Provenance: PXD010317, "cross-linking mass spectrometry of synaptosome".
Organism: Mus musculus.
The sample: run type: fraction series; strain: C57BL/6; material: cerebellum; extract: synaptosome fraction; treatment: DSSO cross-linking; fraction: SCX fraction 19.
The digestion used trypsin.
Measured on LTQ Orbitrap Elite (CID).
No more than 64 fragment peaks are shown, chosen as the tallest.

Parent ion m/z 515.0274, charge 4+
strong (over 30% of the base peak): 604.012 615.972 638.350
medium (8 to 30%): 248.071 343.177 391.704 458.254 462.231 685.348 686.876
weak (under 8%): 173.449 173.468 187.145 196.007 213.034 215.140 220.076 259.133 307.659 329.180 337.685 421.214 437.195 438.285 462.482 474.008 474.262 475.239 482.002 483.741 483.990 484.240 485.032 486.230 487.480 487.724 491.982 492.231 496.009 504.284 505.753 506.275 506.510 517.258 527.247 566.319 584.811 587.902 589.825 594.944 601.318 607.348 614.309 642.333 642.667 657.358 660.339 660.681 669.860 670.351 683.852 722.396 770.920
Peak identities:
589.825 → y10^2+
638.350 → y11^2+ +P
686.876 → y12^2+ +P
458.254 → y12^3+
722.396 → y13^2+ +A
770.920 → y14^2+ +P
566.319 → y15^3+ +R
604.012 → y16^3+ +L
657.358 → y17^3+ +C[Carbamidomethyl]
248.071 → b2 +SC[Carbamidomethyl]
517.258 → b4 +LR
259.133 → b4^2+
614.309 → b5 +P
307.659 → b5^2+
685.348 → b6 +A
343.177 → b6^2+
391.704 → b7^2+ +P
220.076 → a2
438.285 → int(LRPA)
Potential peptides:
  SC[Carbamidomethyl]LRPAPPLRPSAALC[Carbamidomethyl]YK | 0.90
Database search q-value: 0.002
From protein: Rho guanine nucleotide exchange factor 7 (Arhgef7, Q9ES28)
Position in protein: 632-649
Termini: one end was not made by the enzyme
Order not shown by the fragments: L9-K18